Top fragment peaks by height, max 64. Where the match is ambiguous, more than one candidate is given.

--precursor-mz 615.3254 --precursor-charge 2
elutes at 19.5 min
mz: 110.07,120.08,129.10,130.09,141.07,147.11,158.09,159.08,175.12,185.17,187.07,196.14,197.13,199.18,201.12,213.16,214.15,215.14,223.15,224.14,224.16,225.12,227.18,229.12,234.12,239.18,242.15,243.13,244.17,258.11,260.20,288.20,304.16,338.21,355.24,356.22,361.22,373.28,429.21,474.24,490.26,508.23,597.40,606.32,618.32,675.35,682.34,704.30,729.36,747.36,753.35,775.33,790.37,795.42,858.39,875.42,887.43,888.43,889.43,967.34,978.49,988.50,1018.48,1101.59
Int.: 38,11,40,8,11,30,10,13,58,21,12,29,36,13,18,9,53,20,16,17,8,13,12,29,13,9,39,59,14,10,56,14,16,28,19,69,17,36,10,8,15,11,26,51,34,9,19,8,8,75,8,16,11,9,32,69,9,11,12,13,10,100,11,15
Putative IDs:
  QLLQEQESVR [confident, 99%]
Modifications: none; Elemental formula: C51H88N16O19; Calculated mass: 1228.6412 Da; Precursor error: -4.0 ppm; Explained intensity: 46%; Order not shown by the fragments: S8-V9
Peak identities: y8 = 988.50 | y6 = 747.36 | y7 = 875.42 | y1 = 175.12 | a2 = 214.15 | precursor-H2O 2+ = 606.32 | b2 = 242.15 | y5 = 618.32 | y7-NH3 = 858.39 | b3-NH3 = 338.21 | b3 = 355.24 | b2-H2O = 224.14 | y3 = 361.22 | y9 = 1101.59 | y4 = 490.26 | b2-NH3 = 225.12 | internal LL-CO = 199.18 | internal LL = 227.18 | y7-H2O 2+ = 429.21 | internal QE = 258.11 | y1-NH3 = 158.09 | y6-H2O = 729.36

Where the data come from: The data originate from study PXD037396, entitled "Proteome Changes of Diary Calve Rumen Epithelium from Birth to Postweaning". Sample species: Bos taurus. Sample conditions: strain: Holstein; material: rumen epithelium. Enzyme: trypsin. The fragmentation method was HCD, and the measurements were made on Q Exactive HF.